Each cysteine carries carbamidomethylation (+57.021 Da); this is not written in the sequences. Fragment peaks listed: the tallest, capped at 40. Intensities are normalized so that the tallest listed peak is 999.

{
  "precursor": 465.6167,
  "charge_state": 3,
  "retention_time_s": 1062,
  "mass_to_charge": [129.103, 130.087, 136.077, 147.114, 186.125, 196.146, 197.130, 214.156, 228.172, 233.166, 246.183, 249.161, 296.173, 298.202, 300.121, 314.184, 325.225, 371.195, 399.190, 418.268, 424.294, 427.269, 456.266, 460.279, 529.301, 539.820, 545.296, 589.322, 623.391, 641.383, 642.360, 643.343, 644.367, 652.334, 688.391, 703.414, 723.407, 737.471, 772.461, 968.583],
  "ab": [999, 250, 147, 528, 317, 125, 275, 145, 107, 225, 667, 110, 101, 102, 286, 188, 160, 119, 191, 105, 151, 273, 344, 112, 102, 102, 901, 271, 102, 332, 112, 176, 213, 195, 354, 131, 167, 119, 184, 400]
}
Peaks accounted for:
147.114  y(1) +K
246.183  y(2) +V
545.296  y(5) +PSD
644.367  y(6) +V
772.461  y(7) +K
968.583  y(9) +PV
641.383  y(12)^2+ +GKQ
427.269  b(4)
623.391  b(6) +PV
129.103  y(1)-H2O
130.087  y(1)-NH3
228.172  y(2)-H2O
539.820  y(10)-H2O^2+
300.121  internal PSD
314.184  internal GKQ
325.225  internal PVK
399.190  internal VPSD
424.294  internal PVKV
Peptide call: IGKQPVKVPSDVK - 99%
Matched intensity: 61%; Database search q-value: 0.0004; Source protein: Large ribosomal subunit protein uL6 (rplF, Q1Q161); Organism: Kuenenia stuttgartiensis

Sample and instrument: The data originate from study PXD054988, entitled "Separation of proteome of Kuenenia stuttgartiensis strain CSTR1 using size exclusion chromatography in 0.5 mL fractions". The origin of the sample is Candidatus Kuenenia stuttgartensis. Recorded for this sample: run type: fraction series; strain: CSTR1; material: cell extract; extract: size exclusion fraction F4 (0.5 mL); fraction: F4. Proteolysis was carried out with trypsin. The mass spectrometer used was Orbitrap Fusion, with HCD as the fragmentation method.